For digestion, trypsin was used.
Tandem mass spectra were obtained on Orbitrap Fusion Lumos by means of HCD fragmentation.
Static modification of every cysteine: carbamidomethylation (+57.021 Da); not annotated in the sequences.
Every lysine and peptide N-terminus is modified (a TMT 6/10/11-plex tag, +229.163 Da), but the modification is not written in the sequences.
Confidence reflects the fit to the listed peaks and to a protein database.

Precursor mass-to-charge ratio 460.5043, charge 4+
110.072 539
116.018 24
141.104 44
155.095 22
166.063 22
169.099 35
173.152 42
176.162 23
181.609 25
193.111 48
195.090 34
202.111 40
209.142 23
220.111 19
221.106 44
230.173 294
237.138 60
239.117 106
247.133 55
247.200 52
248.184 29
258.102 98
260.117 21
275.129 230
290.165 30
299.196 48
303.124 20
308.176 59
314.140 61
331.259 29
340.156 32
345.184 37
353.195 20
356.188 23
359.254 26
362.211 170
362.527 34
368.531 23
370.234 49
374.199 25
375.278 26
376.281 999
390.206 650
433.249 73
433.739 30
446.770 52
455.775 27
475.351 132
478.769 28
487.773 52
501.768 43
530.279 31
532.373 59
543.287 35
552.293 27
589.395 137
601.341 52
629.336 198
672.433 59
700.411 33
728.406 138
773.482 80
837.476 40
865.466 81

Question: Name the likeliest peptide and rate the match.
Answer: CAPAVHHTM[+15.9949]GGVK
Chance of being right: 0.99
Lower-ranked matches: none in contention

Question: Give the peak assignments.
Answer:
* 110.072 = imm H
* 141.104 = int. AP-CO
* 169.099 = int. AP
* 209.142 = int. VH-CO
* 221.106 = int. HT-H2O
* 230.173 = whole tag
* 237.138 = int. VH
* 239.117 = int. HT
* 247.133 = int. HH-CO
* 275.129 = int. HH
* 308.176 = int. AVH
* 359.254 = y1-NH3
* 362.211 = a1
* 368.531 = b8^3
* 374.199 = int. VHH
* 376.281 = y1
* 390.206 = b1
* 433.249 = a2
* 455.775 = y7-CH4SO^2
* 475.351 = y2
* 478.769 = y7-H2O^2
* 487.773 = y7^2
* 501.768 = b7^2
* 532.373 = y3
* 543.287 = b8-H2O^2
* 552.293 = b8^2
* 589.395 = y4
* 601.341 = a4
* 629.336 = b4
* 672.433 = y5-CH4SO
* 700.411 = a5
* 728.406 = b5
* 773.482 = y6-CH4SO
* 837.476 = y6
* 865.466 = b6

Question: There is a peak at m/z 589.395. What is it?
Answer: Assignment for m/z 589.395: y4, i.e. the last 4 residues (GGVK), charge 1+.

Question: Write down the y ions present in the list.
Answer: y1, y2, y3, y4, y6 and y7.

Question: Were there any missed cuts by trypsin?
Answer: It has none.

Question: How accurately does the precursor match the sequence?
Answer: Calc. m/z 460.4997, error +10.0 ppm.